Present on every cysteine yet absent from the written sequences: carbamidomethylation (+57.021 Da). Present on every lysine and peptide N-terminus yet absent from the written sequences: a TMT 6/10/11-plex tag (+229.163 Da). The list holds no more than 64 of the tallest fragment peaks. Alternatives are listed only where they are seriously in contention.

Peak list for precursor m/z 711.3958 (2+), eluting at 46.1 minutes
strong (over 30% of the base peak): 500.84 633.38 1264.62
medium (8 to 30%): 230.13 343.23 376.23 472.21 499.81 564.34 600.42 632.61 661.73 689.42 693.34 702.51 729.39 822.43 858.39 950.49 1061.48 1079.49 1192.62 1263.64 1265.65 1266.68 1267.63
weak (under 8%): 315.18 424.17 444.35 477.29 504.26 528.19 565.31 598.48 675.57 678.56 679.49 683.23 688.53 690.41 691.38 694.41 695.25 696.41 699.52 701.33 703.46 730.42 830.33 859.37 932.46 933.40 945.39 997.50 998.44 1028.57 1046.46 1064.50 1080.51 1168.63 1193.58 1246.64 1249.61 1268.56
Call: LEQEESTK [99%]
Formula: C55[13C]8H106N12[15N]2O22
Calculated monoisotopic mass: 1420.7815 Da
Precursor error: -3.1 ppm
Intensity explained: 38%
From protein: Golgin subfamily A member 4 (Golga4, Q91VW5)
Location: 2103-2110
Measured neutral mass: 1420.777 Da
Order not shown by the fragments: none
Fragment annotation: y1 +K at 376.23 | y2 +T at 477.29 | y3 +S at 564.34 | y4 +E at 693.34 | y5 +E at 822.43 | y6 +Q at 950.49 | y7 +E at 1079.49 | b1 +L at 343.23 | b2 +E at 472.21 | b3 +Q at 600.42 | b4 +E at 729.39 | b5 +E at 858.39 | b6 +S at 945.39 | b7 +T at 1046.46 | y6-H2O at 932.46 | y7-H2O at 1061.48 | b7-H2O at 1028.57 | a1 at 315.18 | a2 at 444.35 | a4 at 701.33 | precursor-H2O++ at 702.51 | y3 isotope at 565.31 | y4 isotope at 694.41 | b4 isotope at 730.42 | b5 isotope at 859.37 | y7 isotope at 1080.51

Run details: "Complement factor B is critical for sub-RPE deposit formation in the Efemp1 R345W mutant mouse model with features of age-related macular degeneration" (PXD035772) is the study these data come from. Material from Mus musculus was analysed. The protease here was trypsin. Instrument: Orbitrap Fusion Lumos, CID. The fragment scans are low resolution (about ±0.5 m/z).